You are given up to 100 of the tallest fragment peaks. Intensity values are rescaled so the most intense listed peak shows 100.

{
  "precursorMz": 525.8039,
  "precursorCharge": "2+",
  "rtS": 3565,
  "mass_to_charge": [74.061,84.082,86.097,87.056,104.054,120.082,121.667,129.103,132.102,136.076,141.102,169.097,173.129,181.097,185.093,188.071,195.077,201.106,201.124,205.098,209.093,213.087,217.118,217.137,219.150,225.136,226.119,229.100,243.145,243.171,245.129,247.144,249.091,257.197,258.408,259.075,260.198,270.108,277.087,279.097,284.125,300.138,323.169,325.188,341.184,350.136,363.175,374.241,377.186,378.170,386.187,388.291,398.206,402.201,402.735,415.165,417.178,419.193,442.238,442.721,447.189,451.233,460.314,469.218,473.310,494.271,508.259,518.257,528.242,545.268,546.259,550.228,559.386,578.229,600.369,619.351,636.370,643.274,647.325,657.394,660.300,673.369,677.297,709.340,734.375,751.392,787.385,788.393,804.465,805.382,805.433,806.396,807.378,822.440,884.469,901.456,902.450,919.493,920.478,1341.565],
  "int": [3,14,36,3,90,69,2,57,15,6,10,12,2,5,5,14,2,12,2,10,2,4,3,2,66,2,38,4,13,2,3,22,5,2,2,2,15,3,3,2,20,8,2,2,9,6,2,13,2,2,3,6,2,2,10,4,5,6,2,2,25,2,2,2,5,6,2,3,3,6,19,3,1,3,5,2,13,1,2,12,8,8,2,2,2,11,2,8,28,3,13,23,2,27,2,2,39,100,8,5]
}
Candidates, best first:
1) FVFGPDKKL | confident
Modified residues: none
Monoisotopic mass: 1049.5910 Da
Explained intensity: 39%
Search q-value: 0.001
Explained peaks: 84.082 -> K-NH3 immonium, 86.097 -> L/I immonium, 120.082 -> F immonium, 132.102 -> y(1), 219.150 -> a(2), 243.171 -> y(2)-NH3, 247.144 -> b(2), 260.198 -> y(2), 270.108 -> GPD internal, 341.184 -> PDK internal, 388.291 -> y(3), 398.206 -> GPDK internal, 402.735 -> y(7)++, 417.178 -> FGPD internal, 451.233 -> b(4), 600.369 -> y(5), 657.394 -> y(6), 804.465 -> y(7), 919.493 -> b(8)
Likely interfering peptide: MPADYVNKL [z=2] - 229.100 -> b(2), 300.138 -> b(3), 374.241 -> y(3), 415.165 -> b(4), 473.310 -> y(4), 578.229 -> b(5), 636.370 -> y(5), 677.297 -> b(6), 822.440 -> y(7)

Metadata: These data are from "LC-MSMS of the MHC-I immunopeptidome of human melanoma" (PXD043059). The material is from Homo sapiens. Conditions of this sample: extract: MHC class I immunoprecipitated peptides. Enzyme field: none; sample not digested. The spectra were recorded on orbitrap.